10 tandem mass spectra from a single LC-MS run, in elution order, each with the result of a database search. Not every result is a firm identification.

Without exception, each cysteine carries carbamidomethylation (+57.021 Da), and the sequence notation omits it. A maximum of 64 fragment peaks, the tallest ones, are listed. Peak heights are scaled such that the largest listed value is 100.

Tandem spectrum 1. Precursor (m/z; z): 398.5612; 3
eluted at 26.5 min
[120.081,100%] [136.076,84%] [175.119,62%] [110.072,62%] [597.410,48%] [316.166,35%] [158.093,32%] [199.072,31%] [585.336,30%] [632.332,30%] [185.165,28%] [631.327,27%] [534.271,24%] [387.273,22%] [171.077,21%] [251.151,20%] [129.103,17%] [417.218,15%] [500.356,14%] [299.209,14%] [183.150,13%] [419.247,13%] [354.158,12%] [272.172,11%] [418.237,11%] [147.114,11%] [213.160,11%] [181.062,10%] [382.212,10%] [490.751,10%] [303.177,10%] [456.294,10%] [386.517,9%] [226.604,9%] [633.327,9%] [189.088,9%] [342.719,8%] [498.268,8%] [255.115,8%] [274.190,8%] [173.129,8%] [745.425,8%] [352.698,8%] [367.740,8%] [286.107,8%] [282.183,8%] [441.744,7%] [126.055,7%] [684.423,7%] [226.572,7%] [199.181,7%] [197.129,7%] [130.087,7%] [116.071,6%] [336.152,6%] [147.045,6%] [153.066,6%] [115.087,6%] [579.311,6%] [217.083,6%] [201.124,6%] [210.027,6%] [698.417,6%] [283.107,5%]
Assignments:
  175.119 y1 +R
  303.177 y3 +AG
  632.332 y6 +TID
  745.425 y7 +I
  441.744 y8++ +H
  158.093 y1-NH3
  183.150 a2
  110.072 immonium H
Interpretation: LPTHITIDAGR
Match confidence: 0.99
Molecular formula: C52H88N16O16
Calculated monoisotopic mass: 1192.6564 Da
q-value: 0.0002
Residues whose order the peaks leave open: L1-T3, T6-D8, A9-G10

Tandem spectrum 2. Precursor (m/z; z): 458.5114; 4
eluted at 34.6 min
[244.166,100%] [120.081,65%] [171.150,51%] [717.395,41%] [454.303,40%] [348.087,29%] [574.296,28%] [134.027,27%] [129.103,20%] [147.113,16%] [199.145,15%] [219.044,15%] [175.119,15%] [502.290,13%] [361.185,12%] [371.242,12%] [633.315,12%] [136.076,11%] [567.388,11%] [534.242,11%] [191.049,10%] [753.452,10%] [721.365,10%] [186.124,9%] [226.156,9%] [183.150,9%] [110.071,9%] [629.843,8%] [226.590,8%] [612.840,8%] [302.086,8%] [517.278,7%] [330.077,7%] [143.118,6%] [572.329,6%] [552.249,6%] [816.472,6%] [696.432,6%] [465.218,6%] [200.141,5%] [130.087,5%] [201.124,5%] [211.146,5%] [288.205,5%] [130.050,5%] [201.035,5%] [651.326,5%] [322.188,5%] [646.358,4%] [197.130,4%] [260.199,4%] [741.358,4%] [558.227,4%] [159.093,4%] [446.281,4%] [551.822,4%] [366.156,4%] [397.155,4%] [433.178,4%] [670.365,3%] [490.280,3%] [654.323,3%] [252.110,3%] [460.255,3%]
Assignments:
  175.119 y1 +R
  371.242 y3 +PV
  186.124 y3++
  612.840 y11++
  322.188 b3 +ALH
  490.280 b5-H2O
  502.290 b10-NH3++
  110.071 immonium H
Interpretation: ALHSVVSGLRDPDLPVR
Match confidence: 0.90
Molecular formula: C80H135N25O24
Calculated monoisotopic mass: 1830.0112 Da
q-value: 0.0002
Residues whose order the peaks leave open: A1-H3, S4-V6, S7-L14, P15-V16

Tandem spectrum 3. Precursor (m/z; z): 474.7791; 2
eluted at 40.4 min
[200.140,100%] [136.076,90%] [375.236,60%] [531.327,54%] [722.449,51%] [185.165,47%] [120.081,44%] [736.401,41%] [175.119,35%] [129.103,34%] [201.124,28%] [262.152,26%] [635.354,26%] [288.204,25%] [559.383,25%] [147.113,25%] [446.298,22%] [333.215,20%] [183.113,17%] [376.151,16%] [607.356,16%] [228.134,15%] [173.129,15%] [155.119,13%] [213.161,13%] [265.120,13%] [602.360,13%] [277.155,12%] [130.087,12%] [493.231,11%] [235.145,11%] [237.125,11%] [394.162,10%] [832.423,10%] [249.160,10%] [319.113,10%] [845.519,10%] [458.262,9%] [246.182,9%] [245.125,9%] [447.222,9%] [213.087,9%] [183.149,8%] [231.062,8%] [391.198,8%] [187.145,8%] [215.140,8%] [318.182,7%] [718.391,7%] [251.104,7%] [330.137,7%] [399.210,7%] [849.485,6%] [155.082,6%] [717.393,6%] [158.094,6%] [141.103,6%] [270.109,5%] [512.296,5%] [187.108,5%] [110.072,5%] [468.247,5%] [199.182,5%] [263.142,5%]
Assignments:
  175.119 y1 +R
  607.356 y5
  736.401 y6 +E
  849.485 y7 +I
  213.161 b2 +VI
  602.360 b5 +EFL
  158.094 y1-NH3
  718.391 y6-H2O
  185.165 a2
  120.081 immonium F
Interpretation: VIEFLTAR
Match confidence: 0.99
Molecular formula: C44H73N11O12
Calculated monoisotopic mass: 947.5440 Da
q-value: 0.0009
Residues whose order the peaks leave open: F4-L5, T6-A7

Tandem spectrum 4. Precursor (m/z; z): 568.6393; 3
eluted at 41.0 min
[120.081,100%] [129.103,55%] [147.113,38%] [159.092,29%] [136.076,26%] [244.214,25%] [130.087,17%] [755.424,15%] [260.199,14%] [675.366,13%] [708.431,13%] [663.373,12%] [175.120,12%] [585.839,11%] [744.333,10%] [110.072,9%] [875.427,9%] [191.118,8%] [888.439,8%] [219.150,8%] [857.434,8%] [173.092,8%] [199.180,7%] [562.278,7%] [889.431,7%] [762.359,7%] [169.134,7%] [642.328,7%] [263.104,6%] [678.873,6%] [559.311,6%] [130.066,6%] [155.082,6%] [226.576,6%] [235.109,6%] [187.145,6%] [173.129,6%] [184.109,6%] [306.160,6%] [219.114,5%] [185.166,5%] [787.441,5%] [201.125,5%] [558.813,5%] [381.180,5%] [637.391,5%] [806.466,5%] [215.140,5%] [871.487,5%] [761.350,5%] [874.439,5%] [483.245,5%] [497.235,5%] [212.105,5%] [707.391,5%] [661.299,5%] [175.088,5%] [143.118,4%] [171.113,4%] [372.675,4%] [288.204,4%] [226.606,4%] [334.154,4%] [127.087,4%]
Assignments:
  147.113 y1 +K
  755.424 y7
  585.839 y11++
  678.873 y12++ +W
  129.103 y1-H2O
  130.087 y1-NH3
  173.092 a2
  110.072 immonium H
  120.081 immonium F
  159.092 immonium W
Interpretation: EAFWSSIKPAHFGVK
Match confidence: 0.90
Molecular formula: C82H118N20O20
Calculated monoisotopic mass: 1702.8831 Da
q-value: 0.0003
Residues whose order the peaks leave open: E1-F3, S5-K8, P9-V14

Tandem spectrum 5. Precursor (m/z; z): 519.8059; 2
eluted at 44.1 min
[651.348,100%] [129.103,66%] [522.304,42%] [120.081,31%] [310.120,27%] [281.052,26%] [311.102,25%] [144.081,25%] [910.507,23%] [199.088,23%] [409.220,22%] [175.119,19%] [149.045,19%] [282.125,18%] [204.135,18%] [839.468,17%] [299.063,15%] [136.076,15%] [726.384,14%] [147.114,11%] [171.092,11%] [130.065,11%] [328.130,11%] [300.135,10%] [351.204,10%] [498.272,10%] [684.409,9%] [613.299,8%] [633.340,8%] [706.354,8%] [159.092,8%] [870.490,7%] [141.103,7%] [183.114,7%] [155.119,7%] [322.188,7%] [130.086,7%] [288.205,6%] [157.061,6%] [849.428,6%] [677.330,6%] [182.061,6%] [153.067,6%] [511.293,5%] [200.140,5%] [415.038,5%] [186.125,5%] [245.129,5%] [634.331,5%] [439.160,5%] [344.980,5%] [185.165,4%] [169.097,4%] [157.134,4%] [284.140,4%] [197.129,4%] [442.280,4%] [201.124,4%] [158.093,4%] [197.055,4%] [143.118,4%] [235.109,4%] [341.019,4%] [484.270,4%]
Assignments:
  147.114 y1 +K
  204.135 y2 +G
  351.204 y3 +F
  498.272 y4 +F
  613.299 y5 +D
  726.384 y6 +L
  839.468 y7 +I
  910.507 y8 +A
  200.140 b2 +KA
  129.103 y1-H2O
  130.086 y1-NH3
  186.125 y2-H2O
  183.114 b2-NH3
  511.293 parent-NH3++
  120.081 immonium F
Interpretation: KAILDFFGK
Match confidence: 0.99
Molecular formula: C51H79N11O12
Calculated monoisotopic mass: 1037.5910 Da
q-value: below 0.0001
Residues whose order the peaks leave open: none

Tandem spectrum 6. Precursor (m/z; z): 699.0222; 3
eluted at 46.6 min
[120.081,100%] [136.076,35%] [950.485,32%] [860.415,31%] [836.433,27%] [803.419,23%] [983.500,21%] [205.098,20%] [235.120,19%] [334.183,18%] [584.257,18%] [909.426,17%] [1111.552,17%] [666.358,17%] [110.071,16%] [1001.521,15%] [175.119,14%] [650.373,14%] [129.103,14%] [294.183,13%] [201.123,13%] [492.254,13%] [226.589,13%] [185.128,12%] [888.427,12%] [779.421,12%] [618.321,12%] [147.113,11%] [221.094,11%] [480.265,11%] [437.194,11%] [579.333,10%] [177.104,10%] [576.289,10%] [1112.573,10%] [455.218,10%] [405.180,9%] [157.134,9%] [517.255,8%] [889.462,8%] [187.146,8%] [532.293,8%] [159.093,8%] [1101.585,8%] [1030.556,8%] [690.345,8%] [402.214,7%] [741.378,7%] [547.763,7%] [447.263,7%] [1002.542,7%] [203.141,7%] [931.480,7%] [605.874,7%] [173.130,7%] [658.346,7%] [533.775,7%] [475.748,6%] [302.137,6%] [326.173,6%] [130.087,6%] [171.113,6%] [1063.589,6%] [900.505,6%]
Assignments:
  175.119 y1 +R
  741.378 y6
  888.427 y7 +F
  1001.521 y8 +L
  618.321 y10++ +PH
  860.415 b8
  547.763 b10++ +PH
  983.500 y8-H2O
  492.254 y8-H2O++
  110.071 immonium H
  120.081 immonium F
Interpretation: ASSETIRDPHLFSFAFNR
Match confidence: 0.90
Molecular formula: C94H139N27O28
Calculated monoisotopic mass: 2094.0283 Da
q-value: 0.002
Residues whose order the peaks leave open: A1-D8, P9-H10, S13-N17

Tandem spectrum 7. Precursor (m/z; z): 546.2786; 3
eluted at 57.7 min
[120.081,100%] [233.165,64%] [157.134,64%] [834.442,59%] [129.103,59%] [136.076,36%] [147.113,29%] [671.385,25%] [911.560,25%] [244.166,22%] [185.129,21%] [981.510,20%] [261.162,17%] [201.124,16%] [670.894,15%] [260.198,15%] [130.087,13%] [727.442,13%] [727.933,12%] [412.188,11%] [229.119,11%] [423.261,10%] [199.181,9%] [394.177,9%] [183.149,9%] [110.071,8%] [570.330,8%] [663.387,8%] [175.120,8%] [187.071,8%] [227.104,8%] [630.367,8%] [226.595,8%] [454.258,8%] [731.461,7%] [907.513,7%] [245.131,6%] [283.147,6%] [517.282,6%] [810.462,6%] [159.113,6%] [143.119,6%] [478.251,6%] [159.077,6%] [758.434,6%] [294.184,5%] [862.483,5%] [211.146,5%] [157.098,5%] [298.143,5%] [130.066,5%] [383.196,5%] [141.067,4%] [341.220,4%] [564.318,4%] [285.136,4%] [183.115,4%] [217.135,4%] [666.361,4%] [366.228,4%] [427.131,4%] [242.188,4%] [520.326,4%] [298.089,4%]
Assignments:
  147.113 y1 +K
  244.166 y2 +P
  517.282 y4 +CI
  630.367 y5 +I
  187.071 b2 +AD
  129.103 y1-H2O
  130.087 y1-NH3
  159.077 a2
  136.076 immonium Y
Interpretation: ADSPIYTMQICIPK
Match confidence: 0.90
Molecular formula: C72H117N17O22S2
Calculated monoisotopic mass: 1635.8001 Da
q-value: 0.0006
Residues whose order the peaks leave open: A1-D2, S3-Q9, C11-I12

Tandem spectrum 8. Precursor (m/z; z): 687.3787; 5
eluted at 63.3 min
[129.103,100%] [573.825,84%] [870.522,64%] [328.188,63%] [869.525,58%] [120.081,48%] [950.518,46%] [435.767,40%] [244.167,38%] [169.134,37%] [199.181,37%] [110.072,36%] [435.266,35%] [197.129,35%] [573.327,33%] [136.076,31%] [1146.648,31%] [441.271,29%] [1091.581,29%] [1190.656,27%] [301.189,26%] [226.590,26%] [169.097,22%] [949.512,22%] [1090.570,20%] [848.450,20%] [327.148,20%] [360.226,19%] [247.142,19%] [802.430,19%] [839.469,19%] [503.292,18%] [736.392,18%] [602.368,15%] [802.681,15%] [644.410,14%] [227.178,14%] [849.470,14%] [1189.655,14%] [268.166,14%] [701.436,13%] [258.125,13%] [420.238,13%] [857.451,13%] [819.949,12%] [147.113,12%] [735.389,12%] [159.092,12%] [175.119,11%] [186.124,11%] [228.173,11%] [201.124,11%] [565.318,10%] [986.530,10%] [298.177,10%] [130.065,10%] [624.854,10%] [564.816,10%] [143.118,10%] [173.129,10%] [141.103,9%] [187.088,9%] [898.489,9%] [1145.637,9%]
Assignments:
  147.113 y1 +K
  244.167 y2 +P
  624.854 y12++
  228.173 b2 +VK
  898.489 b16++
  129.103 y1-H2O
  950.518 b8-H2O
  110.072 immonium H
  120.081 immonium F
Interpretation: VKDFIHDIGEKLEGTIGFGKPTADVSAIHIPK
Match confidence: 0.60
Probable second peptide in the scan: KLEVTLGEYGVPAVVAAVSR (3+), giving y1 175.119, y5 503.292, y6 602.368, y7 701.436, y9 869.525, b11 1189.655

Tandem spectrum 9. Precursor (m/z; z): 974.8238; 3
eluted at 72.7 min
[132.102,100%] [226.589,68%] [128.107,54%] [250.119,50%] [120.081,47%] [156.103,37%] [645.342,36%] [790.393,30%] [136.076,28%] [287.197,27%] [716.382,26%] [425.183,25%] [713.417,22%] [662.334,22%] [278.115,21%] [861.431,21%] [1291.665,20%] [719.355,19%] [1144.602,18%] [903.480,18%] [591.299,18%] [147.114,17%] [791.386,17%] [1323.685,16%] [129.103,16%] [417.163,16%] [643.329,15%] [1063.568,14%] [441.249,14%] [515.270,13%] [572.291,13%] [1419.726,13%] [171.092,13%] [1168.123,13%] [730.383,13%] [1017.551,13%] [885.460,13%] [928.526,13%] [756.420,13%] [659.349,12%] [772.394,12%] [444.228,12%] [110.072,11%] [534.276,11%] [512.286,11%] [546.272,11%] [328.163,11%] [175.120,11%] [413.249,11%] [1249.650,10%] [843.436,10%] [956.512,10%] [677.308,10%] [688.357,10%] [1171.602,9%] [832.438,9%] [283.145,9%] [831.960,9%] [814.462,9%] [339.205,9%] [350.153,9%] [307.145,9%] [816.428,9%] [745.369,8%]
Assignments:
  147.114 y1 +K
  307.145 y2 +C
  645.342 y5 +PQL
  716.382 y6 +A
  928.526 y8 +LV
  1017.551 y18++
  1168.123 y21++ +SDV
  1249.650 y22++ +Y
  278.115 b2 +NY
  425.183 b3 +F
  719.355 b12++
  129.103 y1-H2O
  250.119 a2
  339.205 int(PQL)
  110.072 immonium H
  120.081 immonium F
  136.076 immonium Y
Interpretation: NYFYSDVLNHIASHGYILVAPQLCK
Match confidence: 0.90
Molecular formula: C135H200N34O37S
Calculated monoisotopic mass: 2921.4534 Da
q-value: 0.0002
Residues whose order the peaks leave open: N1-Y2, S5-V7, L8-A12, S13-I17, L18-V19, P21-L23

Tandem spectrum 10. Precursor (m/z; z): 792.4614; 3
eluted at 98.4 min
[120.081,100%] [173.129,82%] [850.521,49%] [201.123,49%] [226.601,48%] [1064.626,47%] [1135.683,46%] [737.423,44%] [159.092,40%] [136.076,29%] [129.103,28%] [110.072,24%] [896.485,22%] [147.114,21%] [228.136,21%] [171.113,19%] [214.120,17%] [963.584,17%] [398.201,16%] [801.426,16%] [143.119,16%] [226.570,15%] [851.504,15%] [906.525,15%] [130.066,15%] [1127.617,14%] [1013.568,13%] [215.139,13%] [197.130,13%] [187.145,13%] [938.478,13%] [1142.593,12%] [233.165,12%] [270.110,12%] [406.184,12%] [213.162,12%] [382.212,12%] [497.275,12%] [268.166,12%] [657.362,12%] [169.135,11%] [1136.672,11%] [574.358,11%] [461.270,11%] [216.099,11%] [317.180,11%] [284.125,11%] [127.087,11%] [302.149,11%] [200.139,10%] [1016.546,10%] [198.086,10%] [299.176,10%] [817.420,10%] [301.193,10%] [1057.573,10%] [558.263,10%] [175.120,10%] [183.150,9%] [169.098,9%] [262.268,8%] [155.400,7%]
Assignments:
  147.114 y1 +K
  461.270 y4 +NSI
  574.358 y5 +L
  737.423 y6 +Y
  850.521 y7 +L
  963.584 y8 +I
  1064.626 y9 +T
  1135.683 y10 +A
  201.123 b2 +TV
  657.362 b8
  801.426 b10 +GS
  1013.568 b12 +LV
  1127.617 b13 +N
  129.103 y1-H2O
  851.504 y16-NH3++
  398.201 b5-H2O
  497.275 b6-H2O
  896.485 b11-H2O
  173.129 a2
  198.086 int(GSA-H2O)
  216.099 int(GSA)
  299.176 int(NLA)
  136.076 immonium Y
Interpretation: TVGSAVAAGSLVNLATILYLNSIK
Match confidence: 0.99
Molecular formula: C107H183N27O33
Calculated monoisotopic mass: 2374.3472 Da
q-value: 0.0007
Residues whose order the peaks leave open: T1-V2, G3-A8, G9-S10, L11-V12, N21-I23

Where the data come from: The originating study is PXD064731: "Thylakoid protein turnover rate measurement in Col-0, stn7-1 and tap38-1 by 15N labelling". Species: Arabidopsis thaliana. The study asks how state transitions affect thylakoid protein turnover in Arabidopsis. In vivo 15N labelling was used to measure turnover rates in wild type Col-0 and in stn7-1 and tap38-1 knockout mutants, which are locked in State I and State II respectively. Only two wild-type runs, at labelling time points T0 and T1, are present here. Conditions of this sample: strain: Col-0; genotype: wild type; treatment: 15N metabolic labelling. Digestion enzyme: trypsin. Instrument = Orbitrap Exploris 240; fragmentation = HCD.